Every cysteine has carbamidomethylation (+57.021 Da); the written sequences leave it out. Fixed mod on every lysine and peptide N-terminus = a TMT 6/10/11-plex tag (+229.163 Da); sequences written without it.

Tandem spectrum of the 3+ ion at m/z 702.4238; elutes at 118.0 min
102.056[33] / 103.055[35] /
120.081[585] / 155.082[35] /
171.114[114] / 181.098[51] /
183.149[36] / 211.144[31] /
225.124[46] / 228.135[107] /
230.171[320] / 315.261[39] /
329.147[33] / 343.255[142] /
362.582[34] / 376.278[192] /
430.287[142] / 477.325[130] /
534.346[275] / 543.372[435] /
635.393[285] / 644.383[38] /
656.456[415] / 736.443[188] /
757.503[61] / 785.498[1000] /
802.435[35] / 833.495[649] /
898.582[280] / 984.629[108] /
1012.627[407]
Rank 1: ISLLELNFLPTTGTK, 99%
Modified residues: only the fixed ones | Explained intensity: 93% | Backbone bonds with an ion: 13 of 14 | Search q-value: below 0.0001 | Organism: Danio rerio | Order not shown by the fragments: F8-L9
Assignments: 376.278 [y1], 477.325 [y2], 534.346 [y3], 635.393 [y4], 736.443 [y5], 833.495 [y6], 343.255 [b1], 430.287 [b2], 543.372 [b3], 656.456 [b4], 785.498 [b5], 898.582 [b6], 1012.627 [b7], 315.261 [a1], 757.503 [a5], 984.629 [a7], 183.149 [int(LP-CO)], 211.144 [int(LP)], 228.135 [int(LN)], 102.056 [immonium E], 120.081 [immonium F], 230.171 [whole tag]

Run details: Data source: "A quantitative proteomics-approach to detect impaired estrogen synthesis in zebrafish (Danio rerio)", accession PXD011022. Origin (species): Danio rerio. Sample conditions: material: testis; time: 21 days exposure. Enzymatic digestion was performed using trypsin. Data acquired on Q Exactive.